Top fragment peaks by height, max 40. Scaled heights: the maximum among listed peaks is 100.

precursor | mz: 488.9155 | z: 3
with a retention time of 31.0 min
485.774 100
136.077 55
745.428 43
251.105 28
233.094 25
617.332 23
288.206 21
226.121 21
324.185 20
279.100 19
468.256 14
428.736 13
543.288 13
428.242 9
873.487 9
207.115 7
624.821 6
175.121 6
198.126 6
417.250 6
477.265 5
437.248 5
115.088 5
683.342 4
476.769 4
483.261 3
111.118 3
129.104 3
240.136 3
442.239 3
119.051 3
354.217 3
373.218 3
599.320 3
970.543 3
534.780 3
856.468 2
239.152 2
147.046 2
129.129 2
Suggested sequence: SKYDPQKEAELR as its M+1 isotope 0.90
Molecular formula: C63H102N18O22
Intensity explained: 82%
Taxon: Homo sapiens
Neutral mass: 1463.725 Da (M+1 peak)
Order taken from the database: S1-K2, E8-A9
Annotated peaks: {"485.774": "y8²⁺", "136.077": "imm(Y)", "745.428": "y6", "251.105": "internal YD-CO", "617.332": "y5", "288.206": "y2", "226.121": "internal PQ", "279.100": "internal YD", "428.736": "y7-NH3²⁺", "543.288": "y9²⁺", "428.242": "y7-H2O²⁺", "873.487": "y7", "624.821": "y10²⁺", "175.121": "y1", "198.126": "b2-H2O", "417.250": "y3", "477.265": "y8-NH3²⁺", "437.248": "y7²⁺", "683.342": "internal PQKEAE", "476.769": "y8-H2O²⁺", "483.261": "internal PQKE", "354.217": "internal PQK", "373.218": "y6²⁺", "599.320": "y5-H2O", "970.543": "y8", "534.780": "y9-NH3²⁺", "856.468": "y7-NH3"}

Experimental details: The sample under study is from Homo sapiens. Fragmentation technique: HCD.